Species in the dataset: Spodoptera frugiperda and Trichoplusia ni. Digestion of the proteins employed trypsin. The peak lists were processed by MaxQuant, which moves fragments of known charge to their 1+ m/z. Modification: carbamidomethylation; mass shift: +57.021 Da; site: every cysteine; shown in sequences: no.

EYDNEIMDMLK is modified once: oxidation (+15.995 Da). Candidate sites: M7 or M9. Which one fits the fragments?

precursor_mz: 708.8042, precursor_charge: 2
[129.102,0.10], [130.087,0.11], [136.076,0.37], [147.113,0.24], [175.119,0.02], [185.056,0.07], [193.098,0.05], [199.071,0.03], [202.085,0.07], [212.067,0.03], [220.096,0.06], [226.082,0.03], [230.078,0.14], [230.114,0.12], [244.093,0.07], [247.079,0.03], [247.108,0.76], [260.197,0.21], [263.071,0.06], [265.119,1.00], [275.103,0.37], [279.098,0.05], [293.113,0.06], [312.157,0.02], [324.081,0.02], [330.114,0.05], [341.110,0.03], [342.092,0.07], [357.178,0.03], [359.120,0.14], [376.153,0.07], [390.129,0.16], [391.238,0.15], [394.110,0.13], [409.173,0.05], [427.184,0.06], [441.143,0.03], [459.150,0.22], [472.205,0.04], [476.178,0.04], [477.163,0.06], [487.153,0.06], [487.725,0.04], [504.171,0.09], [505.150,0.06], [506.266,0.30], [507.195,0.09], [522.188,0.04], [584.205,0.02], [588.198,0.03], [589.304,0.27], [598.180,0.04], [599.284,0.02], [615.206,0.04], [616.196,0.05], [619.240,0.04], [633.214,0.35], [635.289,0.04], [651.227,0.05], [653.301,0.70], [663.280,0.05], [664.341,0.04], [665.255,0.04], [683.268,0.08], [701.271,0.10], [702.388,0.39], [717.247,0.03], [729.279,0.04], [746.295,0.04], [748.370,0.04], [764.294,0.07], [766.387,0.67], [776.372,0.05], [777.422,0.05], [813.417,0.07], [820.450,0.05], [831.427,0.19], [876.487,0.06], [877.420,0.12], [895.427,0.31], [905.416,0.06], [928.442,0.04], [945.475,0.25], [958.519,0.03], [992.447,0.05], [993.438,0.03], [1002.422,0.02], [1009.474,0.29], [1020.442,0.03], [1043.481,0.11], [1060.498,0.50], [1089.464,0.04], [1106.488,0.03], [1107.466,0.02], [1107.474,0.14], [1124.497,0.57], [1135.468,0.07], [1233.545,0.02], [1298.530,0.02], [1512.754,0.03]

On the basis of y3 at 391.238 and y4 at 506.266, the site that fits is M7, not M9. The site is M7: EYDNEIM[Oxidation]DMLK.

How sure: 0.99
Assignments: 129.10 (y1-H2O); 130.09 (y1-NH3); 136.08 (immonium Y); 147.11 (y1); 226.08 (NE-H2O internal); 230.08 (DN internal); 244.09 (NE internal); 260.20 (y2); 263.07 (M[Oxidation]D internal); 265.12 (a2); 275.10 (b2-H2O); 279.10 (YD internal); 293.11 (b2); 341.11 (DNE-H2O internal); 357.18 (NEI internal); 359.12 (DNE internal); 376.15 (IM[Oxidation]D internal); 390.13 (b3-H2O); 391.24 (y3); 394.11 (M[Oxidation]DM internal); 472.21 (DNEI internal); 504.17 (b4-H2O); 506.27 (y4); 507.20 (IM[Oxidation]DM internal); 522.19 (b4); 589.30 (y5-CH4SO); 633.21 (b5-H2O); 635.29 (y5-H2O); 651.23 (b5); 653.30 (y5); 702.39 (y6-CH4SO); 746.30 (b6-H2O); 748.37 (y6-H2O); 766.39 (y6); 831.43 (y7-CH4SO); 877.42 (y7-H2O); 895.43 (y7); 945.48 (y8-CH4SO); 992.45 (y8-NH3); 1009.47 (y8); 1060.50 (y9-CH4SO); 1106.49 (y9-H2O); 1107.47 (y9-NH3); 1124.50 (y9)